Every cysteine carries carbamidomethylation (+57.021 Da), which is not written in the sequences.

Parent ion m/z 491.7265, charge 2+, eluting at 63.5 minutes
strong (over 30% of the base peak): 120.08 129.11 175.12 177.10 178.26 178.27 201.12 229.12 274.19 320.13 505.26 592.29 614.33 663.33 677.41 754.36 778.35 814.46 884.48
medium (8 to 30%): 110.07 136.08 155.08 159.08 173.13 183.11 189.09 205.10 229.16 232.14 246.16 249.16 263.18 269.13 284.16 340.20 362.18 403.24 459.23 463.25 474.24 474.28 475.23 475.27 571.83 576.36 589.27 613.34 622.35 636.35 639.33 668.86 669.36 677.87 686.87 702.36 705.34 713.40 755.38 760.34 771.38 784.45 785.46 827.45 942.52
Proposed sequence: GFDASGICR
Confidence: 0.99
Modifications: only the fixed ones
Molecular formula: C40H63N13O14S
Monoisotopic mass: 981.4338 Da
Matched intensity: 33%
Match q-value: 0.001
Organism: Rhizobium etli
Measured neutral mass: 981.438 Da
Residues whose order the peaks leave open: G1-F2, G6-C8
Fragment annotation: y1+ (175.12), y4+ (505.26), y5+ (592.29), y6+ (663.33), y7+ (778.35), b2+ (205.10), b3+ (320.13), y7-H2O+ (760.34), a2+ (177.10), imm. F (120.08)

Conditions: Sample organism: Rhizobium etli CFN 42. Sample details: strain: CFN42; material: bacteroids from root nodules; setting: symbiosis with Phaseolus vulgaris; time: 18 days post-inoculation. Enzyme used for proteolysis: trypsin. Acquired on LTQ with HCD.